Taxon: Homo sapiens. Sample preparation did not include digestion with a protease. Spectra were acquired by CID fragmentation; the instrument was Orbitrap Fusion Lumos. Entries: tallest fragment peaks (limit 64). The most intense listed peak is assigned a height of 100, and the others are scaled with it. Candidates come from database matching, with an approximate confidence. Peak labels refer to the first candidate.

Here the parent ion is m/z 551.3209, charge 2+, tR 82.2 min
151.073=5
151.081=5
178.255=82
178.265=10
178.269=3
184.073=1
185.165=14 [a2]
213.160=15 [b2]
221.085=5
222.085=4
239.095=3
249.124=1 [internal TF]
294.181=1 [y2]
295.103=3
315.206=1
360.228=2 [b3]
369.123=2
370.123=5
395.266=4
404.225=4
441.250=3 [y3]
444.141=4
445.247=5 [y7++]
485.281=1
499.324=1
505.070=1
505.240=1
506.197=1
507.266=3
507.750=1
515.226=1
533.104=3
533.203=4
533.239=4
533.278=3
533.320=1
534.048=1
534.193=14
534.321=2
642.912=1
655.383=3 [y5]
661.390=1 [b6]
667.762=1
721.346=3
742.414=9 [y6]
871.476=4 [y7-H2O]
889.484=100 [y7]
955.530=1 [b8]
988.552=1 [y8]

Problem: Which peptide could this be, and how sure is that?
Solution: IVFSLTFFK, probability 0.99

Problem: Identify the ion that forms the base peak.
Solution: The ion observed at m/z 889.484 is y7. It represents the last 7 residues (FSLTFFK), charge 1+.

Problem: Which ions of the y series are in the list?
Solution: y2, y3, y5, y6, y7 and y8.

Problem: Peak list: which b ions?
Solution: b2, b3, b6 and b8.

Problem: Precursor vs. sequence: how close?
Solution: The mass error is +0.2 ppm, as the calculated m/z is 551.3208.